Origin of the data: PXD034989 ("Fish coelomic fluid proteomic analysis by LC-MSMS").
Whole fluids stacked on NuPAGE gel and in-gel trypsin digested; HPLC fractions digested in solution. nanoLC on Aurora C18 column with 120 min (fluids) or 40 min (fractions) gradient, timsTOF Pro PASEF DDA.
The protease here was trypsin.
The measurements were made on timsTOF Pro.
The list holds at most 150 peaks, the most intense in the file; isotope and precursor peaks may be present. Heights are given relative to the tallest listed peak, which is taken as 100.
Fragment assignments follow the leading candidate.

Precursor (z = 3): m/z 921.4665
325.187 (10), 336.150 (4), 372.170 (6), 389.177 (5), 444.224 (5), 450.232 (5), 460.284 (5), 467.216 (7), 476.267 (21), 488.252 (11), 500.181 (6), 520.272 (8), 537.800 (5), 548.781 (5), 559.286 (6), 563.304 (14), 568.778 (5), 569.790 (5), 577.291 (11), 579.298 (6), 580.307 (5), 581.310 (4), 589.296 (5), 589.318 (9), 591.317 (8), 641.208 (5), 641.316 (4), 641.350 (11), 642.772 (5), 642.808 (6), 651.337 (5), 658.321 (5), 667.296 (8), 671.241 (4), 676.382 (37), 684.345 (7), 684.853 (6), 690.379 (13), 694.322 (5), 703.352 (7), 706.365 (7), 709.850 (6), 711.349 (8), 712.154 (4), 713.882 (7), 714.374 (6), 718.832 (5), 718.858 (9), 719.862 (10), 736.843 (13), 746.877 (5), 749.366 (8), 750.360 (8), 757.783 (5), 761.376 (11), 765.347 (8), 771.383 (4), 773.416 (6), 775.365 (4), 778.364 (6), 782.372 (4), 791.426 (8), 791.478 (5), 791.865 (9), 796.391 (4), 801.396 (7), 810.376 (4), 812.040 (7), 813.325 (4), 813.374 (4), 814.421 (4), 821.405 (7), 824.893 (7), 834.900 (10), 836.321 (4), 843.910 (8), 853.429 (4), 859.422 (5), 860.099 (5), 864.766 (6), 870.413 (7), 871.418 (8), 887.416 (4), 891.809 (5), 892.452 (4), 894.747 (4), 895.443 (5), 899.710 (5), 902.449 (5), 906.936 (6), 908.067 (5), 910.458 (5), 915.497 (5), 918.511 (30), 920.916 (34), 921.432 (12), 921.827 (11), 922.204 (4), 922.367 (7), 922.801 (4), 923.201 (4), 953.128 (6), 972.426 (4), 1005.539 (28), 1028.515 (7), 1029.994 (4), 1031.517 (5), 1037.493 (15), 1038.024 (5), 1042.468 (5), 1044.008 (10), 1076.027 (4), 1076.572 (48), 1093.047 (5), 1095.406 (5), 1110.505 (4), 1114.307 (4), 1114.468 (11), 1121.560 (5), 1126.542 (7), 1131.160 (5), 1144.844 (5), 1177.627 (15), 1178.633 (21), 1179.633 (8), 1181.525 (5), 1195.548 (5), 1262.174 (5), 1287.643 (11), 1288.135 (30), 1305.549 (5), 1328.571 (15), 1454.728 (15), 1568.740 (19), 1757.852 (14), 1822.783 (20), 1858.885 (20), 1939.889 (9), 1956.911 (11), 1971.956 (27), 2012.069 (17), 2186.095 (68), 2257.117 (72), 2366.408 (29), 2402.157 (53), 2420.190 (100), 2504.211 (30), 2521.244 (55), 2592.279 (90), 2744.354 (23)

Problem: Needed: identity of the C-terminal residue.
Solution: K, lysine.

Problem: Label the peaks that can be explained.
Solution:
b4-H2O	325.187
y4	476.267
b5-H2O	488.252
b6-H2O	559.286
y5	563.304
b11-H2O(2+)	569.790
b6	577.291
y11(2+)	589.318
y6	676.382
b13(2+)	684.345
b7	690.379
b14-H2O(2+)	718.858
b8-H2O	773.416
b8	791.426
b16-H2O(2+)	834.900
b16(2+)	843.910
y24(3+)	864.766
b17-H2O(2+)	870.413
y8	918.511
y9	1005.539
b20(2+)	1044.008
y10	1076.572
y11	1177.627
y11 iso1	1178.633
y11 iso2	1179.633
y24-H2O(2+)	1287.643
y24-NH3(2+)	1288.135
b14	1454.728
b15-NH3	1568.740
b17	1757.852
y17	1858.885
b19-NH3	1956.911
y18	1971.956
y20	2186.095
y21	2257.117
y22-H2O	2402.157
y22	2420.190
y23-NH3	2504.211
y23	2521.244
y24	2592.279

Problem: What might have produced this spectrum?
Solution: AVATYALTLHDPNSMTASELLSSLEK [0.99]